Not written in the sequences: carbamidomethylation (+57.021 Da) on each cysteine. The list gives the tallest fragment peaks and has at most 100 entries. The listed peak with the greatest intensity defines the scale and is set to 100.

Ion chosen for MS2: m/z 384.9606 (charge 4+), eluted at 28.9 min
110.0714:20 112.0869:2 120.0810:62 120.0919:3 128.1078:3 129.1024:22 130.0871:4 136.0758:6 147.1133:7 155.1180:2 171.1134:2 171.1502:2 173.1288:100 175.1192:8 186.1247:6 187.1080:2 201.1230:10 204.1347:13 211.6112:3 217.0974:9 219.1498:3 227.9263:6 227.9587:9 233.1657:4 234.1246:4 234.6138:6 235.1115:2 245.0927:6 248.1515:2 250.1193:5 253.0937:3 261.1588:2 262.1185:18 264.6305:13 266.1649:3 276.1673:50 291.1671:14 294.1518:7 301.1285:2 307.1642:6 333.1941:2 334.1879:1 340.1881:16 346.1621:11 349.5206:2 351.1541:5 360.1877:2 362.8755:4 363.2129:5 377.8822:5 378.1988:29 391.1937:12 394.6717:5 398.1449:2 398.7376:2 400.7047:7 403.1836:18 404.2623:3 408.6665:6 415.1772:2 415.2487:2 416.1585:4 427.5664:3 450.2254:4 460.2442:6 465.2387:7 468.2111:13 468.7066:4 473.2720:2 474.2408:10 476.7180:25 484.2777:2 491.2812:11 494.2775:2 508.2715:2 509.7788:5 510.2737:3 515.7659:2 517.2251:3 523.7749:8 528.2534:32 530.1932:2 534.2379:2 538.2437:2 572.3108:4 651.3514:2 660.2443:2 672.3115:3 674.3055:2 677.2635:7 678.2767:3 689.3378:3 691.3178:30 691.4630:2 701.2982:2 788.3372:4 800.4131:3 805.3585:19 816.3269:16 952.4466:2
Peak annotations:
- imm. H, 110.07
- imm. F, 120.08
- y1-18, 129.10
- y1-17, 130.09
- y1, 147.11
- y2-18, 186.12
- y2-17, 187.11
- y2, 204.13
- b4^2+, 234.61
- b2-18, 248.15
- b2, 266.16
- y3, 291.17
- internal FGK, 333.19
- b9^3+, 349.52
- y4-18, 360.19
- y4, 378.20
- b7^2+, 400.70
- b8-18^2+, 465.24
- y5-18, 473.27
- b8^2+, 474.24
- y5, 491.28
- b9^2+, 523.77
- b6, 672.31
- b7, 800.41
Call: HKSDFGKFVLSSGK (0.99)
Mods: none
Chemical formula: C70H109N19O20
Cleavages seen: 10 of 13
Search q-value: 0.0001
Observed mass: 1535.813 Da
Order not fixed by the main ion series: H1-K2, S3-D4, F5-G6

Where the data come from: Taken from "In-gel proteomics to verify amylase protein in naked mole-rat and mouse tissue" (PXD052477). Organisms in this study: Mus musculus and Heterocephalus glaber. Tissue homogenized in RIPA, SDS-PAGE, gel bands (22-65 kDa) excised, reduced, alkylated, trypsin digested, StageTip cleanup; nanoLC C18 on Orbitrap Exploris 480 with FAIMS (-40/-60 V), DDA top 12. The sample: extract: in-gel tryptic digest. Protease used: trypsin. Acquisition details: instrument Orbitrap Exploris 480, fragmentation HCD.